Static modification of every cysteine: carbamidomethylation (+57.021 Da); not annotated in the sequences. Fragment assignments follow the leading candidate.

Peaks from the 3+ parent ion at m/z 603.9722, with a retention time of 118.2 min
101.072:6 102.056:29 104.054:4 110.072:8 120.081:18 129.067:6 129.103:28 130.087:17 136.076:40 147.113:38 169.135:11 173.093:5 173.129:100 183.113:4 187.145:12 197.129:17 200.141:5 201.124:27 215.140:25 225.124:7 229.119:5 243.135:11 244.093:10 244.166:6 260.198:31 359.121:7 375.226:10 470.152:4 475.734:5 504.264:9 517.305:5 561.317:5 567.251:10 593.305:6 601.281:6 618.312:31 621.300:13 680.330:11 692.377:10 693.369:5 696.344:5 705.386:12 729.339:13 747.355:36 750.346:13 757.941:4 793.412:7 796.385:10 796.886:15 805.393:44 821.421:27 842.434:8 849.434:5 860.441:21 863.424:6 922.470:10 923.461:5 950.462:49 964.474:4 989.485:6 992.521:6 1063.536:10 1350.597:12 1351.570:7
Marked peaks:
* 147.113 = y1
* 260.198 = y2
* 375.226 = y3
* 504.264 = y4
* 618.312 = y5
* 747.355 = y6
* 860.441 = y7
* 989.485 = y8
* 805.393 = y13++
* 201.124 = b2
* 692.377 = b6
* 821.421 = b7
* 950.462 = b8
* 475.734 = b8++
* 129.103 = y1-H2O
* 130.087 = y1-NH3
* 601.281 = y5-NH3
* 729.339 = y6-H2O
* 842.434 = y7-H2O
* 796.385 = y13-H2O++
* 796.886 = y13-NH3++
* 183.113 = b2-H2O
* 173.129 = a2
* 922.470 = a8
* 173.093 = TA internal
* 215.140 = EL-CO internal
* 225.124 = EL-H2O internal
* 229.119 = DL internal
* 243.135 = EL internal
* 244.093 = EN internal
* 359.121 = NED internal
* 102.056 = imm E
* 136.076 = imm Y
Peptide: SLYRTAEELENEDLK [high]
Formula: C77H124N20O30
Theoretical neutral mass: 1808.8792 Da
Mass error: +8.6 ppm
Explained intensity: 74%
Protein's organism: Homo sapiens
Precursor neutral mass: 1808.895 Da
Residues the ladder does not order: S1-L2, Y3-A6

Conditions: Sample origin: Homo sapiens. Enzyme: trypsin. The fragments were produced by HCD.